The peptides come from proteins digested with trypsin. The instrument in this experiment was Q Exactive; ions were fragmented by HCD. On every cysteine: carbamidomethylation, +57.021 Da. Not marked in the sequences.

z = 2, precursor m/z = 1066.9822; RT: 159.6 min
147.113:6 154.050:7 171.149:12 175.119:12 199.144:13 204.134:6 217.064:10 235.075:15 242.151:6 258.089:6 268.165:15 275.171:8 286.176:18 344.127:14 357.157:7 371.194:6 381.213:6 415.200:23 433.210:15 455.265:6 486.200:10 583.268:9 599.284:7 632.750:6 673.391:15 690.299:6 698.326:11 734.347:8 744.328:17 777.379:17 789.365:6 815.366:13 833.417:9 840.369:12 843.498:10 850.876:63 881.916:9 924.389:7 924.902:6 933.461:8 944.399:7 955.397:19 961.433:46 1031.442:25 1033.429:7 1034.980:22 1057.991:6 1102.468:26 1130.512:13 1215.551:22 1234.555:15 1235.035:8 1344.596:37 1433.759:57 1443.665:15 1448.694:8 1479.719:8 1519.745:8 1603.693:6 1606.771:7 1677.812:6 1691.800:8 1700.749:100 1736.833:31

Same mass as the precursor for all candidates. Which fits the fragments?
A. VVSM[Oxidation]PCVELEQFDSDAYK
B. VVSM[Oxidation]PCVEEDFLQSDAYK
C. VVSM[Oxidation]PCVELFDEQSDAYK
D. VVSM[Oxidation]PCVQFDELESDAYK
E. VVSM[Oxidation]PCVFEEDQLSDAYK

Candidate C. For the b and y ions, the match counts are 16 for A, 15 for B, 18 for C, 14 for D and 14 for E.

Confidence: 99%
Peak identities:
147.11,y1
381.21,y3
583.27,y5
840.37,y7
955.40,y8
1102.47,y9
1215.55,y10
1344.60,y11
1443.67,y12
1603.69,y13
1700.75,y14
850.88,y14++
924.39,y15++
199.14,b2
286.18,b3
433.21,b4
690.30,b6
789.37,b7
268.17,b3-H2O
415.20,b4-H2O
171.15,a2
1034.98,p-CH4SO++
217.06,SM[Oxidation]-H2O internal
235.08,SM[Oxidation] internal
258.09,PC internal
357.16,PCV internal
486.20,PCVE internal
599.28,PCVEL internal